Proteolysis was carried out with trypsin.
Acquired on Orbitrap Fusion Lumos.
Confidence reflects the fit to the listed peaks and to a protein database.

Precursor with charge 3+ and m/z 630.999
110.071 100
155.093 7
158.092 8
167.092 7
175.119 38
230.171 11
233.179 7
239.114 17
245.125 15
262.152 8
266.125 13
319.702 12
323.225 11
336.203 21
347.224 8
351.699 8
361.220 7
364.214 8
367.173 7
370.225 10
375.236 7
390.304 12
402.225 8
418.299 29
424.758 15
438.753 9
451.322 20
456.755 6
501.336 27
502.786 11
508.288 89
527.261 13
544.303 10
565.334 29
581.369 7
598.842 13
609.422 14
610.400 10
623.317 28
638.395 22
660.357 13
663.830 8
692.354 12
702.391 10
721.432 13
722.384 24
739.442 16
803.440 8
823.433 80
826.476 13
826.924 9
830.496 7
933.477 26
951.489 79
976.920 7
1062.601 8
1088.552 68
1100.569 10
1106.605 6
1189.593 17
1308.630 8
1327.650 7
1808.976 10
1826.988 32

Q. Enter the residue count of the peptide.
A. 13 residues long.

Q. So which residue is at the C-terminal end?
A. R = arginine.

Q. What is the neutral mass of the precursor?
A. By the relation M = (m/z − 1.00728) × 3, M is 1889.975 Da.

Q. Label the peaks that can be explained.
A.
ion	m/z
y1	175.119
y2	262.152
y3	361.220
y4	508.288
y5	623.317
y6	722.384
y7	823.433
y8	951.489
y9	1088.552
y10	1189.593
y11^2	663.830
b1	418.299
b2	565.334
b3	702.391
b3^2	351.699
b4	803.440
b4^2	402.225
b9^2	692.354
y1-NH3	158.092
y2-NH3	245.125
y8-H2O	933.477
b2-CH4SO	501.336
b3-CH4SO	638.395
b4-CH4SO	739.442
a1	390.304
internal-HT	239.114
internal-HQ	266.125
internal-THQ	367.173
Imm-H	110.071

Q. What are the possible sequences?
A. [+304.2071]-LM[+15.9949]HTHQTVDFVSR
Match probability: 0.99
Other candidates: none